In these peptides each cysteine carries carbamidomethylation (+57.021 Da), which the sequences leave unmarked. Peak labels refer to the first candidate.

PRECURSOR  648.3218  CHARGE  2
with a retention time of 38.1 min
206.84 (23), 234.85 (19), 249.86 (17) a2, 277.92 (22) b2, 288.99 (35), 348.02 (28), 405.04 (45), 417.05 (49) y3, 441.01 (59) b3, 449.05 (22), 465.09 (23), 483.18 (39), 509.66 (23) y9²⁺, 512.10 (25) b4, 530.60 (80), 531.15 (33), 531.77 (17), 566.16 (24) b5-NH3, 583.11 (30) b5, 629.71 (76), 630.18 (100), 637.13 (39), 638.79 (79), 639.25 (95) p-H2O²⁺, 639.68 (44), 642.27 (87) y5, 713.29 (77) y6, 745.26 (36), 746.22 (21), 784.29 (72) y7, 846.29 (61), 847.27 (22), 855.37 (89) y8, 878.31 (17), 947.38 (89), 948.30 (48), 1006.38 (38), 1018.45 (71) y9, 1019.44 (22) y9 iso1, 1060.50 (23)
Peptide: NYYAAAPQIER, 0.99
PTMs: none | Chemical formula: C58H86N16O18 | Calculated mass: 1294.6306 Da | Precursor error: -1.2 ppm | Bonds covered: 6 of 10

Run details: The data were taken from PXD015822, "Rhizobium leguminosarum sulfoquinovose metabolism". The sample material stems from Rhizobium cf. leguminosarum. Experimental condition: material: whole cell lysate; treatment: sulfoquinovose. Enzyme: trypsin. The peptide ions were fragmented by CID; the mass spectrometer was LTQ Orbitrap Elite. Fragment m/z values are accurate only to about 0.5.